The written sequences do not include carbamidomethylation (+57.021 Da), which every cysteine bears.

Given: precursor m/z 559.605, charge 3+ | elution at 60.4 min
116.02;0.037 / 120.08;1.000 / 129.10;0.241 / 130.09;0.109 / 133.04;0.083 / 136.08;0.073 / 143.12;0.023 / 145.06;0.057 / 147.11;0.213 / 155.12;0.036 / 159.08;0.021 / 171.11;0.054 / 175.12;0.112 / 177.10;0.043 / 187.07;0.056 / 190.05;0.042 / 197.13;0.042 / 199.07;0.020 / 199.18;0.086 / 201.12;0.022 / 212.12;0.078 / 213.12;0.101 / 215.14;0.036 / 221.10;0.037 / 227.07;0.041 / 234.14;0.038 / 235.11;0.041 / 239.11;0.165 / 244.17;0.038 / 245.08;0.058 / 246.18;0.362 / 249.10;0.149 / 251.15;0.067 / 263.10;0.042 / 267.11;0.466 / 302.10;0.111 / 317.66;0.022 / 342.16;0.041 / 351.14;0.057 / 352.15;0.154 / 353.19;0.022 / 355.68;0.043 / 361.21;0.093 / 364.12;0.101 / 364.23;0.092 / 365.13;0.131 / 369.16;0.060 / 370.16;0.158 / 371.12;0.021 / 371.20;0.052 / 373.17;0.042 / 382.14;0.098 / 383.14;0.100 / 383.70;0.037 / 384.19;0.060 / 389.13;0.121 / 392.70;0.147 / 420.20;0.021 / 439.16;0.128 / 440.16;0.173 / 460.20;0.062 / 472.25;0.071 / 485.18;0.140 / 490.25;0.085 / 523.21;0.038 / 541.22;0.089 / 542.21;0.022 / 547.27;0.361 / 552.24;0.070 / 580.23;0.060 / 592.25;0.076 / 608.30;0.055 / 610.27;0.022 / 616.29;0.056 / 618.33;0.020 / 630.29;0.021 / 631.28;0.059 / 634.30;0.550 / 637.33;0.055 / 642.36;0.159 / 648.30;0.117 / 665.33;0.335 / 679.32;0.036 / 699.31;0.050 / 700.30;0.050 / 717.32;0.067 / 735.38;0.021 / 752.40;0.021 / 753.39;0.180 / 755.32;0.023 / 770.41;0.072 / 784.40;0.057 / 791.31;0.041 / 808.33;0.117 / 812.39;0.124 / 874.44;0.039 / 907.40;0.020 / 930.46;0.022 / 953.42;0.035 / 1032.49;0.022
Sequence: [+26.0157]-KYNTDCVQGLTHSK, 0.55
Precursor neutral mass: 1675.793 Da
Annotated peaks: 147.11: y1, 234.14: y2, 371.20: y3, 472.25: y4, 642.36: y6, 770.41: y7, 155.12: b1, 648.30: b5, 808.33: b6, 907.40: b7, 129.10: y1-H2O, 130.09: y1-NH3, 353.19: y3-H2O, 177.10: y3-H2O++, 752.40: y7-H2O, 753.39: y7-NH3, 630.29: b5-H2O, 631.28: b5-NH3, 791.31: b6-NH3, 133.04: C(cam) immonium, 136.08: Y immonium

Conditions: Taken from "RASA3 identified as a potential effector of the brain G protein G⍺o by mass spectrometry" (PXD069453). In terms of species, the sample is from Mus musculus. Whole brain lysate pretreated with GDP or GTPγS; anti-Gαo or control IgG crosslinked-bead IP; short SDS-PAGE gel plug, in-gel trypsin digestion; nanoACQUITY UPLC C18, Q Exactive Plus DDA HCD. The sample: material: whole brain lysate immunoprecipitate; treatment: anti-Gαo IP, GTPγS; dose: 100 µM nucleotide; extract: gel plug in-gel tryptic digest. The proteins had been digested by trypsin. The spectra come from Q Exactive Plus, and fragmentation was by HCD.